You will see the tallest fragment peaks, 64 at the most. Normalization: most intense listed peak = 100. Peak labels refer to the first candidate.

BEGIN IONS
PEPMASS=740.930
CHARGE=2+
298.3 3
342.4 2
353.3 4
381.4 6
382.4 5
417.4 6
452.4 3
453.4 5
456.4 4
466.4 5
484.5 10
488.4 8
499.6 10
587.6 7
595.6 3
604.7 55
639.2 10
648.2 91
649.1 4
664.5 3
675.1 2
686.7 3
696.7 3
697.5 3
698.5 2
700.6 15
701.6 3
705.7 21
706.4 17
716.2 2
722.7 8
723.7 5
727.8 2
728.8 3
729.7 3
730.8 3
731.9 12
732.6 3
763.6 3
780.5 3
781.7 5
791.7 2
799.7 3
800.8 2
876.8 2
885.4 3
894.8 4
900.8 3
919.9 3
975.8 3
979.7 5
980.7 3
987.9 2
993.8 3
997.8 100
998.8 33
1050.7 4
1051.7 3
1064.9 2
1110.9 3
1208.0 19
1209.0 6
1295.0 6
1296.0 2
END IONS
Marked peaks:
353.3,b4-18
417.4,y5
456.4,a5
466.4,b5-18
484.5,b5
488.4,y6
499.6,y11^2
587.6,y7
604.7,y13^2
639.2,y14-18^2
648.2,y14^2
664.5,b7-18
700.6,y8
701.6,y8 isotope
731.9,precursor-18^2
763.6,b8-18
781.7,b8
799.7,y9
876.8,b9-18
894.8,b9
900.8,y10
975.8,b10-18
979.7,y11-18
993.8,b10
997.8,y11
998.8,y11 isotope
1064.9,b11
1110.9,y12
1208.0,y13
1209.0,y13 isotope
1295.0,y14
1296.0,y14 isotope
First choice: SVSPIPTVLVAGAGGR (prob. 99%)
Molecular formula: C65H113N19O20 | Calculated mass: 1479.8409 Da | Matched intensity: 76% | Backbone bonds with an ion: 10 of 15 | Measured neutral mass: 1479.845 Da | Peptide ends: one end was not made by the enzyme

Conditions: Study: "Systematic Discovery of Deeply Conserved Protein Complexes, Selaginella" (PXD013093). The specimen is from Selaginella moellendorffii. Conditions of this sample: run type: fraction series; material: green tissue; extract: native protein extract, size exclusion chromatography; fraction: SEC fraction 26. Protein cleavage by trypsin. Spectra were acquired on Orbitrap Fusion Lumos. Expect fragment mass errors of up to 0.5 m/z.